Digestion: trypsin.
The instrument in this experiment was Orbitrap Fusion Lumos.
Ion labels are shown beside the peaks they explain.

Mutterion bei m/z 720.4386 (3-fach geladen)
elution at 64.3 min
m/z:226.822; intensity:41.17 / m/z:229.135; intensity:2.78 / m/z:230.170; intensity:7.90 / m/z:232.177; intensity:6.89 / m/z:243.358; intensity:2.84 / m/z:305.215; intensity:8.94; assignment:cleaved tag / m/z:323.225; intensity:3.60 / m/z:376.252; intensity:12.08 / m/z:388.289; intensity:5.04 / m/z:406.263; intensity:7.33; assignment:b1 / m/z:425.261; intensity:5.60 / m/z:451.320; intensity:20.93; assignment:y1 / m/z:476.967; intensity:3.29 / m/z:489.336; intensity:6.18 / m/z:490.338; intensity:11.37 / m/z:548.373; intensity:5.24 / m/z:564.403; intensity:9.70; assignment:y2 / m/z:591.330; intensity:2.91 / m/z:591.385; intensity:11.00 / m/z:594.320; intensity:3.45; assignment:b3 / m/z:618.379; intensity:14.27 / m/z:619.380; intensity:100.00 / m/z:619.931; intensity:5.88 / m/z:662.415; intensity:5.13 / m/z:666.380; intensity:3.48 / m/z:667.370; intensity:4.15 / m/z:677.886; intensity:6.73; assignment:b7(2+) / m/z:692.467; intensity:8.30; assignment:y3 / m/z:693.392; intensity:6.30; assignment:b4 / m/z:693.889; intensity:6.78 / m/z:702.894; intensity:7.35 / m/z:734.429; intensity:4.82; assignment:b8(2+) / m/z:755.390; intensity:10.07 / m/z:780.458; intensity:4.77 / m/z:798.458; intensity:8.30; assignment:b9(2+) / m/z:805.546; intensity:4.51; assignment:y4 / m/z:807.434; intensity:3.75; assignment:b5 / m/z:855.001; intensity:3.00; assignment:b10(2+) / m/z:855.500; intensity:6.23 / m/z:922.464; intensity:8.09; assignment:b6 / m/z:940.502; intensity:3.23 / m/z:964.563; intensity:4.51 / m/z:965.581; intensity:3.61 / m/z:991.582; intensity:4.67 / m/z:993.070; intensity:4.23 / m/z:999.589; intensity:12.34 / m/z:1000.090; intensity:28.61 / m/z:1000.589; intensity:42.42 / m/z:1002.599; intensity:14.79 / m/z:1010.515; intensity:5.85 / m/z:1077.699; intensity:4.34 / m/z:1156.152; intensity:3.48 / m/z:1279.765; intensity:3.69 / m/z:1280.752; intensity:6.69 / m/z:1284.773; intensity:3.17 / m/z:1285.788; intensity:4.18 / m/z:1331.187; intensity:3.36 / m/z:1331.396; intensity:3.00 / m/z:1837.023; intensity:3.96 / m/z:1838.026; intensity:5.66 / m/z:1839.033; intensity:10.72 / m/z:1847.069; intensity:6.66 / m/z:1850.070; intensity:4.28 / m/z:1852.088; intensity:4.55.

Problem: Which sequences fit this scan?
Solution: (+304.21)-TMGVNDK(+304.21)LQIK(+304.21)
Confidence in the match: 99%
Close rivals: none found